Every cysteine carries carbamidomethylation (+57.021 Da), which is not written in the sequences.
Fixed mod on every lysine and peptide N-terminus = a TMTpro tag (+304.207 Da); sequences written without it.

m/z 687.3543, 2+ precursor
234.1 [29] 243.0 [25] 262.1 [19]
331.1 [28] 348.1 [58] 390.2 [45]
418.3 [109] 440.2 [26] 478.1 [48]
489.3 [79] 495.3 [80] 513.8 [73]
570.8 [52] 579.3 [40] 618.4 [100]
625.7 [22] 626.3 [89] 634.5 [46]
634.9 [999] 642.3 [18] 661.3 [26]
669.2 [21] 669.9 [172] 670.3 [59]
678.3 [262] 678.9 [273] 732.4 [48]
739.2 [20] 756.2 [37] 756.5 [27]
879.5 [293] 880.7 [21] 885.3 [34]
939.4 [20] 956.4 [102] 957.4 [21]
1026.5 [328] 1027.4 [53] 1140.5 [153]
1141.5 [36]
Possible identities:
- IAEGGFFNQS | 0.99
Modified residues: only the fixed ones
Elemental formula: C56[13C]7H93N13[15N]2O19
Measured neutral mass: 1372.694 Da
Peak assignments: {"234.1": "y2", "331.1": "y3-NH3", "348.1": "y3", "390.2": "a1", "418.3": "b1", "478.1": "y4-NH3", "489.3": "b2", "495.3": "y4", "618.4": "b3", "642.3": "y5", "678.3": "prec-H2O++", "732.4": "b5", "756.2": "y7", "879.5": "b6", "880.7": "b6 M+1", "885.3": "y8", "939.4": "y9-NH3", "956.4": "y9", "957.4": "y9 M+1", "1026.5": "b7", "1027.4": "b7 M+1", "1140.5": "b8", "1141.5": "b8 M+1"}

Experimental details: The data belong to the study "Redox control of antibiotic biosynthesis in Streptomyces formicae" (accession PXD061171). The sample was prepared from Streptomyces formicae. The sample: material: whole-cell biomass; medium: SFM agar; time: 5 days growth. Digestion: trypsin. Precursors were fragmented using CID; instrument: Orbitrap Eclipse. Expect fragment mass errors of up to 0.5 m/z.